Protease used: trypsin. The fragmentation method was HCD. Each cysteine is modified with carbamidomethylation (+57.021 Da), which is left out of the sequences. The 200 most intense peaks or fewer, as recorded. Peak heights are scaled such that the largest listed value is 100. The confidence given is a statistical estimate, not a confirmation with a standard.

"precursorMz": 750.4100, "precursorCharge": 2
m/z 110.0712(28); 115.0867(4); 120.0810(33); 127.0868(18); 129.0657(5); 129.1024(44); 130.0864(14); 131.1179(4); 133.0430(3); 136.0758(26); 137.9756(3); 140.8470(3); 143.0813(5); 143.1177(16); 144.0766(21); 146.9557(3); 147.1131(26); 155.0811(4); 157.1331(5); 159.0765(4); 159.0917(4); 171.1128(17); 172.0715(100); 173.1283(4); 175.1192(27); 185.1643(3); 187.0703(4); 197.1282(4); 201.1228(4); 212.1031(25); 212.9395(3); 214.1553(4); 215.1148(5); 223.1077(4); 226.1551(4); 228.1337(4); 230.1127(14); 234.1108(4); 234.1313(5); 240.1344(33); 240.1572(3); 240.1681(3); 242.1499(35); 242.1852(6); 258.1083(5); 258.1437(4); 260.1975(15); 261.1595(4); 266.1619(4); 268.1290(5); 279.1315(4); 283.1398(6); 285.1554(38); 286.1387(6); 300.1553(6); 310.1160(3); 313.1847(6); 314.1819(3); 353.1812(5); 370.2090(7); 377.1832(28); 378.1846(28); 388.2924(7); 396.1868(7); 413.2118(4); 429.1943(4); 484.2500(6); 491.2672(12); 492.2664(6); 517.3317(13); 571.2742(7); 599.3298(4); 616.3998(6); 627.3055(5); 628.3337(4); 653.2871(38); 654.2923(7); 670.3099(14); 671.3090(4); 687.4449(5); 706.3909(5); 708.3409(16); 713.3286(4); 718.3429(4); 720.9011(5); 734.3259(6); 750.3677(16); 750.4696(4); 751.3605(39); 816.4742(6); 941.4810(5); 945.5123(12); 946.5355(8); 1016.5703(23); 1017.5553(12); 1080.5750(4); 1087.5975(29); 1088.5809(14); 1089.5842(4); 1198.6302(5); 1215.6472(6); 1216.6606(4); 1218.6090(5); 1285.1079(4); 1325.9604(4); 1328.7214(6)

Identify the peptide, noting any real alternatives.
1. [+43.0058]-QLQAAEEAVEKLK: 99%

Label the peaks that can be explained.
147.1131 (y1 +K); 260.1975 (y2 +L); 388.2924 (y3 +K); 517.3317 (y4 +E); 616.3998 (y5 +V); 687.4449 (y6 +A); 816.4742 (y7 +E); 945.5123 (y8 +E); 1016.5703 (y9 +A); 1087.5975 (y10 +A); 1215.6472 (y11 +Q); 1328.7214 (y12 +L); 172.0715 (b1 +[+43.0058]-Q); 285.1554 (b2 +L); 413.2118 (b3 +Q); 484.2500 (b4 +A); 129.1024 (y1-18); 130.0864 (y1-17); 242.1852 (y2-18); 1198.6302 (y11-17); 599.3298 (y11-18^2); 268.1290 (b2-17); 396.1868 (b3-17); 144.0766 (a1); 300.1553 (int(EAV)); 313.1847 (int(LQA)); 429.1943 (int(EEAV)); 1216.6606 (y11 iso1)

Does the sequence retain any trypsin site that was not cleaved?
After K11; 1 in total.